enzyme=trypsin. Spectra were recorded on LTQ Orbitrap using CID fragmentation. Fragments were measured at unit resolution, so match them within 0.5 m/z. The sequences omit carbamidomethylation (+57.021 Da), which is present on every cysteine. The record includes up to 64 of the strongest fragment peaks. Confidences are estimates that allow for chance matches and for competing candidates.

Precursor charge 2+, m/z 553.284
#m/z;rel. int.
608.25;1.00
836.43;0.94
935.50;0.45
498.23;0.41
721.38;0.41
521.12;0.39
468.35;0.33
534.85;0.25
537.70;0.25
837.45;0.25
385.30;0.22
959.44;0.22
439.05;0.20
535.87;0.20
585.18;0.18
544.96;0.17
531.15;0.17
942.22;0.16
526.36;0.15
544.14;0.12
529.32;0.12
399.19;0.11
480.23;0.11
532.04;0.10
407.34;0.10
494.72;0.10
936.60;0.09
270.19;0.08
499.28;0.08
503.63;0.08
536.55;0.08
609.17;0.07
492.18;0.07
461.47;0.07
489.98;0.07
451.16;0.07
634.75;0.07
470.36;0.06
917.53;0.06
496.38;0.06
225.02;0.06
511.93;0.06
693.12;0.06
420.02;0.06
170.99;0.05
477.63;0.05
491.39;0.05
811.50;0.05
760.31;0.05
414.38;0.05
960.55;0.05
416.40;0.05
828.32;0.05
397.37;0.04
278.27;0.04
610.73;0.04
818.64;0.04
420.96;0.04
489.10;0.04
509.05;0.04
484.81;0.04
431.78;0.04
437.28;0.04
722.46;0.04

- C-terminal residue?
  Lysine (K)

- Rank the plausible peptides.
  GLVDISNEMK [confident]

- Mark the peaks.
  * 170.99 = b2
* 270.19 = b3
* 278.27 = y2
* 385.30 = b4
* 407.34 = y3
* 468.35 = y8^2
* 480.23 = b5-H2O
* 498.23 = b5
* 499.28 = b5 isotope
* 521.12 = y4
* 544.14 = prec-H2O^2
* 585.18 = b6
* 608.25 = y5
* 609.17 = y5 isotope
* 721.38 = y6
* 722.46 = y6 isotope
* 811.50 = b8-NH3
* 828.32 = b8
* 836.43 = y7
* 837.45 = y7 isotope
* 917.53 = y8-H2O
* 935.50 = y8
* 936.60 = y8 isotope
* 959.44 = b9
* 960.55 = b9 isotope

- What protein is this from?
  Dihydrolipoamide acetyltransferase component of pyruvate dehydrogenase complex (Tb10.6k15.3080, Q38AK7), residues 331 to 340.

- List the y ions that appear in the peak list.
  y2, y3, y4, y5, y6, y7 and y8.

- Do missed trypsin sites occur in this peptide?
  Zero.